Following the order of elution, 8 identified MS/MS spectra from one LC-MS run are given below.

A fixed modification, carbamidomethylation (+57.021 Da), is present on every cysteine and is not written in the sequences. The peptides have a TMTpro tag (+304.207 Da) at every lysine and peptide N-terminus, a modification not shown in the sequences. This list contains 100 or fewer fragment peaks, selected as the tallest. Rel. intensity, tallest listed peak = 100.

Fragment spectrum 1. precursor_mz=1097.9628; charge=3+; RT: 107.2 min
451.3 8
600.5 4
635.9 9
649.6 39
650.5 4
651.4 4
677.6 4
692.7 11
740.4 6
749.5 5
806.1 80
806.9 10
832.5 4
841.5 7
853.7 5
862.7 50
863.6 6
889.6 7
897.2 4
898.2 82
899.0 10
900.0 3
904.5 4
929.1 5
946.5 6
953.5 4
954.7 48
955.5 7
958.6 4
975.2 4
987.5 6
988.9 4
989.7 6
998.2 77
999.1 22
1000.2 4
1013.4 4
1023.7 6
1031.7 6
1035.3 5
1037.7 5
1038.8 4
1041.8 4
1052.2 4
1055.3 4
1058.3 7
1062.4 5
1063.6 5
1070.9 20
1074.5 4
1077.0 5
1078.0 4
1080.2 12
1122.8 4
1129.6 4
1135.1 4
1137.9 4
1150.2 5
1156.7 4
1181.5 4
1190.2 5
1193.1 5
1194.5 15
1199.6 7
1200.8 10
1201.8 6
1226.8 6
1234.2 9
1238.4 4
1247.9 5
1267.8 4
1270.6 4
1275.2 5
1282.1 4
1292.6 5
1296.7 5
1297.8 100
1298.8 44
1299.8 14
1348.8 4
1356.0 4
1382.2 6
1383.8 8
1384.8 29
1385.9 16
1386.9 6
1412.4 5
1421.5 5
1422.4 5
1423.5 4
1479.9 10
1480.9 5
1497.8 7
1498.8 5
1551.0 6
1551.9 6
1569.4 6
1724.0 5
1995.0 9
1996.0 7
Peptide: GFGGAM[+15.9949]TDAAALNILALSPPAQNLLLK
Conf.: 0.99
Marked peaks:
451.3  y1
677.6  y3
1200.8  y8
1297.8  y9
649.6  y9^2
1384.8  y10
1199.6  b10
1270.6  b11
635.9  b11^2
806.1  b14^2
1724.0  b15
862.7  b15^2
954.7  b17^2
1995.0  b18
998.2  b18^2
1194.5  b22^2
1479.9  y11-H2O
1551.0  y12-H2O
1181.5  b10-H2O
898.2  y14^2 or b16^2
1201.8  y8+i
1298.8  y9+i
1385.9  y10+i
1996.0  b18+i

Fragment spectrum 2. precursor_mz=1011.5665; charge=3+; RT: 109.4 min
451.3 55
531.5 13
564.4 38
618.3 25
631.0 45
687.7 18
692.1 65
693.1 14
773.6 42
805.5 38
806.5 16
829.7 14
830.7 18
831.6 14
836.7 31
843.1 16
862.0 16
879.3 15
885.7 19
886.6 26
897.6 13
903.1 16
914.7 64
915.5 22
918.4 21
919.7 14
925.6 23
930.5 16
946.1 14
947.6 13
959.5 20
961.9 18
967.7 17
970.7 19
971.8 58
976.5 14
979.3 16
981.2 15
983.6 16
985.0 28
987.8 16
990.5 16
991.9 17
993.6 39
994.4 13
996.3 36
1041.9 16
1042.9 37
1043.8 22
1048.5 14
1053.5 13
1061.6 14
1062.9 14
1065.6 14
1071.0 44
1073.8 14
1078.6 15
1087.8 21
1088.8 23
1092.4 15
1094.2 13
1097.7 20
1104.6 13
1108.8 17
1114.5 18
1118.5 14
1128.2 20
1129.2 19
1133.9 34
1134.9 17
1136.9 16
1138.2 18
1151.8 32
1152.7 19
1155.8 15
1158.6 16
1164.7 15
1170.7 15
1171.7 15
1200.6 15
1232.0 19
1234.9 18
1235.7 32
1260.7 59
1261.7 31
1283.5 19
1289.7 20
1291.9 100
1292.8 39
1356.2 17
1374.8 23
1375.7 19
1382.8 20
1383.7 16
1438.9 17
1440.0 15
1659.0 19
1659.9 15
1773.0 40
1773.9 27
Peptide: IISGNELGFFYLNPDSGVLQLK
Conf.: 0.99
Marked peaks:
451.3  y1
564.4  y2
805.5  y4
1048.5  y7
1260.7  y9
631.0  y9^2
1374.8  y10
531.5  b2
918.4  b6
1382.8  b10
773.6  b11^2
1659.0  b12
1773.0  b13
1114.5  b18^2
1291.9  b21^2
886.6  y5-H2O
806.5  y4+i
1261.7  y9+i
1375.7  y10+i
1383.7  b10+i
1659.9  b12+i
1773.9  b13+i

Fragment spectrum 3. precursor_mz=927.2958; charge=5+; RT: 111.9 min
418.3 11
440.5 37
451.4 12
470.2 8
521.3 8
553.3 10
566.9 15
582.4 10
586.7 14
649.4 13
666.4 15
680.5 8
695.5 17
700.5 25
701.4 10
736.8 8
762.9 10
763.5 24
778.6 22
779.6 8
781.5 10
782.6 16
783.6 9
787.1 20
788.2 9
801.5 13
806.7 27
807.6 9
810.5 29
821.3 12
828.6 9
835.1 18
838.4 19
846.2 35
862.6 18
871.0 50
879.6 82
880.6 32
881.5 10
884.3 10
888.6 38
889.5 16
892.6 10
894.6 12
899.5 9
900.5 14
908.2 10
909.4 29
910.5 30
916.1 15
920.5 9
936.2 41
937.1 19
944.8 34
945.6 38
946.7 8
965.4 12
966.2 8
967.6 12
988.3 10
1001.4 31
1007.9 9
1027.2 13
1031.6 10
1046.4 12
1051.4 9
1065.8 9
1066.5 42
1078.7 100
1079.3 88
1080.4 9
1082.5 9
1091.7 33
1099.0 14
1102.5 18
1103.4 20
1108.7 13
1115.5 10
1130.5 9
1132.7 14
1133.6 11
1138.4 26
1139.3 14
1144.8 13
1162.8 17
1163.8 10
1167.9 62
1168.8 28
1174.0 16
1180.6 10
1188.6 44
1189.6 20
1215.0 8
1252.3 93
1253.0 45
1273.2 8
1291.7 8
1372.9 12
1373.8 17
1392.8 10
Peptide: AMAVLTDHPYASLTLPDDAAADCLFLRPGLPGVPPFLLHR
Conf.: 0.90
Marked peaks:
782.6  y6
879.6  y7
440.5  y7^2
1132.7  y10
1138.4  y20^2
1372.9  y25^2
781.5  b12^2
888.6  b14^2
1108.7  b18^2
1078.7  b27^3
1167.9  b30^3
1252.3  b33^3
521.3  y4-NH3
783.6  y6+i
880.6  y7+i
1133.6  y10+i

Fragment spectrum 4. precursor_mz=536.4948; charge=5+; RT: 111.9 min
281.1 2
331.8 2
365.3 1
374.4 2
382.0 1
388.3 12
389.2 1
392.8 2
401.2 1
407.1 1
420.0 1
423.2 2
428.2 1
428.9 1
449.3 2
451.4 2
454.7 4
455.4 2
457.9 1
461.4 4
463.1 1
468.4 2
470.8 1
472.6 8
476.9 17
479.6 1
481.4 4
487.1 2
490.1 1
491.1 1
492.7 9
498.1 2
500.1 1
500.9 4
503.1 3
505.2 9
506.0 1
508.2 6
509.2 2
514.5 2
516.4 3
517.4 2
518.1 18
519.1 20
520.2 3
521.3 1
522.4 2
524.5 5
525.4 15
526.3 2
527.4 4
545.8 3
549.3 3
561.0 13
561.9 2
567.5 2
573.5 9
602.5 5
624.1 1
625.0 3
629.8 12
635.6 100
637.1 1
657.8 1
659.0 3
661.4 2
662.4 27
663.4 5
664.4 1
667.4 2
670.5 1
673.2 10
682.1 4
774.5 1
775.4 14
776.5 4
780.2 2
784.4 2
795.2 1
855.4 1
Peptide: EDLIWELLNQAQEHFGK
Conf.: 0.99
Marked peaks:
451.4  y1
508.2  y2
525.4  y6^2
561.0  y7^2
625.0  y8^2
682.1  y9^2
492.7  y10^3
573.5  y12^3
635.6  y13^3
549.3  b2
662.4  b3
775.4  b4
659.0  b8^2
673.2  y14^3 or y9-H2O^2
509.2  y2+i
663.4  b3+i
776.5  b4+i

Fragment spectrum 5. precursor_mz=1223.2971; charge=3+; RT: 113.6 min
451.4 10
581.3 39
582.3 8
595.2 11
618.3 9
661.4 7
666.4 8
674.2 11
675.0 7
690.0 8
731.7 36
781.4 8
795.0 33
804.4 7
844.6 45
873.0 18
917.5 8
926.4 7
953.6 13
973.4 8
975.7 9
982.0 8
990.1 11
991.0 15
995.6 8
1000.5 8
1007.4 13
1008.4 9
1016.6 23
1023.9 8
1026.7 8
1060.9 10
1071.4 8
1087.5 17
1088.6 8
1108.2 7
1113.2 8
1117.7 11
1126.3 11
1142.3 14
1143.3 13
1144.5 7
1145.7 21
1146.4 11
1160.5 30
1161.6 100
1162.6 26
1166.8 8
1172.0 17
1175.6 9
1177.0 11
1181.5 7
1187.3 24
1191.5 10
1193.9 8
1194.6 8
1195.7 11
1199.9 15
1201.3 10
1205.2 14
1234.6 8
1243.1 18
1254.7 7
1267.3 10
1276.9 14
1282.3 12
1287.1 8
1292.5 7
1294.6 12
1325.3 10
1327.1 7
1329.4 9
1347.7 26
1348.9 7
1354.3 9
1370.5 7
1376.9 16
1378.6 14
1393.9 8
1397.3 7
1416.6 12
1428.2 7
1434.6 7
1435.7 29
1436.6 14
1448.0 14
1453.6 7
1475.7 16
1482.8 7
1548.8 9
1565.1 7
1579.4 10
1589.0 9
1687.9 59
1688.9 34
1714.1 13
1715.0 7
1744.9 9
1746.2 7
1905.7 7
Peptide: QQQDLVAFLQLVGCSLQGGCPGPEDAGSK
Conf.: 0.99
Marked peaks:
595.2  y3
666.4  y4
781.4  y5
1007.4  y7
1161.6  y9
581.3  y9^2
1378.6  y11
1435.7  y12
991.0  y17^2
1327.1  y23^2
804.4  b4
917.5  b5
1016.6  b6
1087.5  b7
1234.6  b8
1347.7  b9
1475.7  b10
1589.0  b11
795.0  b11^2
1687.9  b12
844.6  b12^2
1744.9  b13
1145.7  b18^2
982.0  y17-H2O^2
1108.2  b17-H2O^2
1008.4  y7+i
1088.6  b7+i
1162.6  y9+i
1348.9  b9+i
1436.6  y12+i
1688.9  b12+i

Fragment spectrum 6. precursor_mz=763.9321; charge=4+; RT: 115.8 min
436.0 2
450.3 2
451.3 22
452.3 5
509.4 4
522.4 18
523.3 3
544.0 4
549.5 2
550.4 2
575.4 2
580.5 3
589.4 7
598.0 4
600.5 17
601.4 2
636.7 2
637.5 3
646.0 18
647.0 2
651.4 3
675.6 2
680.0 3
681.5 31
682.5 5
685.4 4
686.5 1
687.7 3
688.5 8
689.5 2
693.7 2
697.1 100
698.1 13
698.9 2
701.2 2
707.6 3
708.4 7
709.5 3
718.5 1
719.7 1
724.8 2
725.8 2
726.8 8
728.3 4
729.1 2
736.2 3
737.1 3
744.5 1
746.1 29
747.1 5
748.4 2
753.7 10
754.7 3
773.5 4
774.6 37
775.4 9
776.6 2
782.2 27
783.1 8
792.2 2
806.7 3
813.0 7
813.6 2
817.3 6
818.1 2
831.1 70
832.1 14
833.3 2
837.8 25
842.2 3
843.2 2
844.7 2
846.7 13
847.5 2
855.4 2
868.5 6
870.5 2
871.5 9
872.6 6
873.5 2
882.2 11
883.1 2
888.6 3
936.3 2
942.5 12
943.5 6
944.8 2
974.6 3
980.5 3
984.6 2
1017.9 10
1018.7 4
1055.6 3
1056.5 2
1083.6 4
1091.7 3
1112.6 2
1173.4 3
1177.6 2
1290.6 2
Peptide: GNVLSLECIAEGLPTPIIYWAK
Conf.: 0.99
Marked peaks:
451.3  y1
522.4  y2
708.4  y3
871.5  y4
984.6  y5
697.1  y9^2
753.7  y10^2
782.2  y11^2
846.7  y12^2
882.2  y13^2
688.5  b4
888.6  b6
1290.6  b9
646.0  b9^2
681.5  b10^2
746.1  b11^2
774.6  b12^2
831.1  b13^2
452.3  y1+i
523.3  y2+i
689.5  b4+i
709.5  y3+i

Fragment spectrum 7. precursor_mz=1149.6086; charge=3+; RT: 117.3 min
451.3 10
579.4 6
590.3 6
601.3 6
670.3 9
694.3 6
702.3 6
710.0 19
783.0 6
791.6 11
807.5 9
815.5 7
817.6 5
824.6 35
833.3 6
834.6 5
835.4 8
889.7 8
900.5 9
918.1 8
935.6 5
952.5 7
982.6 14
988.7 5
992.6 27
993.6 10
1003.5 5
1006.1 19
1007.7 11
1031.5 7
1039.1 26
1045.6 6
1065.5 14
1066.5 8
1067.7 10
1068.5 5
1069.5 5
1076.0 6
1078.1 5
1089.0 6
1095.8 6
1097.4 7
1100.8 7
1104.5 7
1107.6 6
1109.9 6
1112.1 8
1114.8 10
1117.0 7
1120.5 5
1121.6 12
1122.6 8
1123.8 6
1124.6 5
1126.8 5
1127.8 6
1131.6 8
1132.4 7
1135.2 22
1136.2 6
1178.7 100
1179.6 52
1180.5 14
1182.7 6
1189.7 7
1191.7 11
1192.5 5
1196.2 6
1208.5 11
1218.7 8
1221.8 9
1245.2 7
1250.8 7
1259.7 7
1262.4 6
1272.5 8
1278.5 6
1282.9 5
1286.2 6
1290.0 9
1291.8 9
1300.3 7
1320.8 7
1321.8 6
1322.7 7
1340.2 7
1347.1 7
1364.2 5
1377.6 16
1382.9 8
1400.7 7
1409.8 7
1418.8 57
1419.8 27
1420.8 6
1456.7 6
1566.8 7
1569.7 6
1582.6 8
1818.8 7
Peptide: QEFGWLIPMQLMSYPLSEGQLDQK
Conf.: 0.99
Marked peaks:
451.3  y1
579.4  y2
694.3  y3
807.5  y4
935.6  y5
992.6  y6
1121.6  y7
1208.5  y8
1418.8  y10
710.0  y10^2
791.6  y11^2
900.5  y13^2
1135.2  y17^2
1191.7  y18^2
952.5  b5
1065.5  b6
1178.7  b7
824.6  b11^2
1320.8  b20^2
1377.6  b21^2
1400.7  y10-H2O
1006.1  b14-H2O^2
993.6  y6+i
1066.5  b6+i
1122.6  y7+i
1179.6  b7+i
1419.8  y10+i

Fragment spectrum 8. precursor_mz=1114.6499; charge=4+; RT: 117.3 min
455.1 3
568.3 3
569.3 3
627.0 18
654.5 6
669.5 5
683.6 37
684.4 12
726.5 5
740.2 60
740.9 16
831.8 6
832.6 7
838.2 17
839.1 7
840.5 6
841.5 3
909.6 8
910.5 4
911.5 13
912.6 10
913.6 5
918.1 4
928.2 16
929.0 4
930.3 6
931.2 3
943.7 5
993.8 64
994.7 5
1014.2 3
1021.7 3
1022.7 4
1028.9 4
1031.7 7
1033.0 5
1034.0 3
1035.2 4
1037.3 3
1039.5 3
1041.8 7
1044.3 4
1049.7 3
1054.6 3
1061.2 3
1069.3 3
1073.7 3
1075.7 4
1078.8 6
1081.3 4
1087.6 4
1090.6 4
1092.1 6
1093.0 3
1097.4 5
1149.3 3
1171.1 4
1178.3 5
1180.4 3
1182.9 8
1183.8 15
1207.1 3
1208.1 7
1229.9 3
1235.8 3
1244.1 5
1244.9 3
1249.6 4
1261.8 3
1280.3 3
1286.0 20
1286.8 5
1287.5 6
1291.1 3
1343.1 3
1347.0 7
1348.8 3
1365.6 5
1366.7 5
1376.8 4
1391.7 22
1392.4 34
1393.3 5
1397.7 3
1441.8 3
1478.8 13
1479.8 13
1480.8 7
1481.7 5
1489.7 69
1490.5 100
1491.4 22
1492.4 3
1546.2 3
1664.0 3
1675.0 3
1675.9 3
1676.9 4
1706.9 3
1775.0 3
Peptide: HIVWAPEDLLPVPLPKPDPVSSINLPLPPLIADQR
Conf.: 0.90
Marked peaks:
909.6  y8
1022.7  y9
1021.7  y19^2
1391.7  y23^2
928.2  y23^3
1489.7  y25^2
654.5  b3
840.5  b4
911.5  b5
627.0  b8^2
683.6  b9^2
1478.8  b10
740.2  b10^2
1675.0  b12
838.2  b12^2 or b17^3
841.5  b4+i
910.5  y8+i
912.6  b5+i
1675.9  b12+i

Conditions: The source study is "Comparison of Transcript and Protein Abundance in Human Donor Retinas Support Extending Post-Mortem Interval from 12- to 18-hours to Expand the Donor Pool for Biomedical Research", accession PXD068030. Species sampled: Homo sapiens. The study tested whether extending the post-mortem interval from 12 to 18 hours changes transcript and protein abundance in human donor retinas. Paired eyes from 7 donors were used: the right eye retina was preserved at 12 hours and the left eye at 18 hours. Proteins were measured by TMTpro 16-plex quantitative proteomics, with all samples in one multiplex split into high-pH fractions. Sample details: material: retina (macular punch inferior to fovea); mixed in multiplex: post-mortem interval 12 h and 18 h, 7 donors; fraction: high pH fraction 35% acetonitrile. Protein digestion was performed with trypsin. Acquisition: CID on Orbitrap Eclipse. Expect fragment mass errors of up to 0.5 m/z.